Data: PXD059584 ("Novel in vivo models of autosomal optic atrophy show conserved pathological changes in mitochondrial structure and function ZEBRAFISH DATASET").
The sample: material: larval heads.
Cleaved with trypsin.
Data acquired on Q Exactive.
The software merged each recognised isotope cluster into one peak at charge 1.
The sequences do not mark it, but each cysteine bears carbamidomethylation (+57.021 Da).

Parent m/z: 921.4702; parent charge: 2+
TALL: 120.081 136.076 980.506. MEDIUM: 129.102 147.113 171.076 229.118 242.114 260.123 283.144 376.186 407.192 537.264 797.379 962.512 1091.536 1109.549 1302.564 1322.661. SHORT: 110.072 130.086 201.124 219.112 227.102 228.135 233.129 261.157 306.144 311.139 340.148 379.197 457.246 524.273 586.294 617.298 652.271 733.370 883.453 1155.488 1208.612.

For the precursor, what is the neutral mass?
Multiplying (m/z − 1.00728) by 2 gives a neutral mass of 1840.926 Da.

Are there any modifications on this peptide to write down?
No, none to report.

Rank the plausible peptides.
TSAFLNVEPPYVEFTK
Estimated probability: 0.99

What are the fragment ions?
immonium F (120.081), y1-H2O (129.102), y1-NH3 (130.086), immonium Y (136.076), y1 (147.113), b2-H2O (171.076), int VE-CO (201.124), int AF (219.112), int EP (227.102), int LN (228.135), int VE (229.118), b3-H2O (242.114), b3 (260.123), int FL (261.157), int SAF (306.144), int VEF (376.186), a4 (379.197), b4 (407.192), int PPYV (457.246), y4 (524.273), b6-NH3 (617.298), y7 (883.453), y8 (980.506), y9-H2O (1091.536), y9 (1109.549), y10 (1208.612), y11 (1322.661)

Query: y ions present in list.
y1, y4, y7, y8, y9, y10 and y11.

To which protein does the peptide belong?
Titin isoform X1 (ttn.2, A0AC58GHF7), residues 11002 to 11017.